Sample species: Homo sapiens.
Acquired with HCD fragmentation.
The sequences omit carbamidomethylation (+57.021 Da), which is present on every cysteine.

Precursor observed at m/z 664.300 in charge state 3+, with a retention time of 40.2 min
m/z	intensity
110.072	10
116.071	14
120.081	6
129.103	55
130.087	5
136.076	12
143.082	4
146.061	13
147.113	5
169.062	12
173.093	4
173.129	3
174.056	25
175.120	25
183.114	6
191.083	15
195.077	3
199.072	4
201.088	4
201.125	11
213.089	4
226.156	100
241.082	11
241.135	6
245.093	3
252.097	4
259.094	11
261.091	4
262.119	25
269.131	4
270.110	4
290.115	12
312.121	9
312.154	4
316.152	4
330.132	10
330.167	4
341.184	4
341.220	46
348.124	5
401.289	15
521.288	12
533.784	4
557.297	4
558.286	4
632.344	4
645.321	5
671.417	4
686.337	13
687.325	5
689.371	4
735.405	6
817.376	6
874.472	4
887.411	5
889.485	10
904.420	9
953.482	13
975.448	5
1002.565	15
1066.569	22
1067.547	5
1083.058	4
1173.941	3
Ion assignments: 116.071 [y1+], 341.220 [y3+], 557.297 [y5+], 686.337 [y6+], 817.376 [y7+], 904.420 [y8+], 975.448 [y9+], 201.125 [b2+], 330.167 [b3+], 558.286 [b5+], 687.325 [b6+], 887.411 [b8+], 226.156 [y2-H2O+], 183.114 [b2-H2O+], 312.154 [b3-H2O+], 173.129 [a2+], 312.121 [int(EEA-H2O)], 316.152 [int(SEV)], 330.132 [int(EEA)], 341.184 [int(DPK)], 348.124 [int(SME)]
ID: LSEVEEAQ(+0.98)EASMETDPKP
Posterior probability: 0.99
Competing matches: n/a
Molecular formula: C82H131N19O36S; Matched intensity: 39%; Bond coverage: 12 of 17; Taxon: Homo sapiens; Residues whose order the peaks leave open: L1-S2, V4-E5, A7-Q8, T14-D15, P16-K17